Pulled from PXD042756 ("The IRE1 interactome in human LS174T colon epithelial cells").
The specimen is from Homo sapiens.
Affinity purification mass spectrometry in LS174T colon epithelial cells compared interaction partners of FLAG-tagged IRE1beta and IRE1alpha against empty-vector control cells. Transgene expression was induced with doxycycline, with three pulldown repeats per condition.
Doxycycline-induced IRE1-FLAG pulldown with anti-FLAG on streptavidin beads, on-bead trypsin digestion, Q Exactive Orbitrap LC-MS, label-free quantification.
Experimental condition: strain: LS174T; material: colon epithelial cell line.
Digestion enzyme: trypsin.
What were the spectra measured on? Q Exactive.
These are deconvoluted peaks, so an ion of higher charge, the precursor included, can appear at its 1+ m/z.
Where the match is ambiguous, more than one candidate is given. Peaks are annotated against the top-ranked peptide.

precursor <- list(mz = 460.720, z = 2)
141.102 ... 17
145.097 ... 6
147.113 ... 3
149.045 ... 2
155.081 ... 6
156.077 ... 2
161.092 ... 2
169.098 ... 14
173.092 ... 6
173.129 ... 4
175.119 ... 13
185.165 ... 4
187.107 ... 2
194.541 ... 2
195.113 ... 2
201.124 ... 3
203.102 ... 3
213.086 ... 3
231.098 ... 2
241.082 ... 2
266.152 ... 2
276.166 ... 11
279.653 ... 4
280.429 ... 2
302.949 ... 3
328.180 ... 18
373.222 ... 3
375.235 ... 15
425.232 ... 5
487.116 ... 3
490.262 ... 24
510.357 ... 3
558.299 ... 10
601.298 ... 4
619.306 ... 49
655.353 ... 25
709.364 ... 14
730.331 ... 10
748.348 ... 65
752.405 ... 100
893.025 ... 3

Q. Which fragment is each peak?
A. 175.119 y1 | 276.166 y2 | 375.235 y3 | 490.262 y4 | 619.306 y5 | 748.348 y6 | 173.092 b2 | 601.298 y5-H2O | 730.331 y6-H2O | 155.081 b2-H2O | 145.097 a2 | 173.129 internal-VT-CO | 201.124 internal-VT | 203.102 internal-TE-CO | 213.086 internal-TE-H2O | 231.098 internal-TE

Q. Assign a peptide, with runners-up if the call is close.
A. ATEEDVTR, almost certain